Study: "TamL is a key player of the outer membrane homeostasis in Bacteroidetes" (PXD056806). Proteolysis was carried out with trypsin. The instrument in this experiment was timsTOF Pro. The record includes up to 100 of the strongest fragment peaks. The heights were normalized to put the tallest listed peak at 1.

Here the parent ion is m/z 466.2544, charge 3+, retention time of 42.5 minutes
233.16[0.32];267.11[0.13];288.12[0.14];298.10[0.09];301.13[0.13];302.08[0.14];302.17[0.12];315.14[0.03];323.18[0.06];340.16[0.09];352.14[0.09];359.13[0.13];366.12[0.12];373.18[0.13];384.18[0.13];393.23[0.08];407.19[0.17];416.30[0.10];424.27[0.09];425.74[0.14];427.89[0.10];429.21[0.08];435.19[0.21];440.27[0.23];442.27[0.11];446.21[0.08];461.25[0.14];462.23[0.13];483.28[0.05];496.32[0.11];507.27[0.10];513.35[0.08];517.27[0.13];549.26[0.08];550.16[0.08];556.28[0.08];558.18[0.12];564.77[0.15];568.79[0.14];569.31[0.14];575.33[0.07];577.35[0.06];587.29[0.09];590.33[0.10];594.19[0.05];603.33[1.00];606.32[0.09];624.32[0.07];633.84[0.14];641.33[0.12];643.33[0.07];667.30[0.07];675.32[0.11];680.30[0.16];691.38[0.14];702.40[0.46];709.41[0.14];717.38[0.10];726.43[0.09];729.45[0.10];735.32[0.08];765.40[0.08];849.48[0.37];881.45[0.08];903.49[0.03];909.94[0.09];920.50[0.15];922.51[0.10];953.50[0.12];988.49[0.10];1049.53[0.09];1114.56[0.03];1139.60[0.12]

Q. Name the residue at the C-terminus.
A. Arginine, i.e. R.

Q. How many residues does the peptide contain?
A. It has 11 residues.

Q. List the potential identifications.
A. LFSEAFVYHKR - fairly high

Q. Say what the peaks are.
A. [(440.27, "y3"), (603.33, "y4"), (302.17, "y4(2+)"), (702.40, "y5"), (849.48, "y6"), (920.50, "y7"), (1049.53, "y8"), (568.79, "y9(2+)"), (903.49, "y7-NH3"), (233.16, "a2"), (288.12, "internal-SEA")]

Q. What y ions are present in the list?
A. y3, y4, y5, y6, y7, y8 and y9.

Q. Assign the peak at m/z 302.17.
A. What appears at m/z 302.17 is y4(2+), namely the last 4 residues (YHKR), charge 2+.

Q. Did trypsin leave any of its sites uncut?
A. The enzyme failed to cut after K10, giving a count of 1.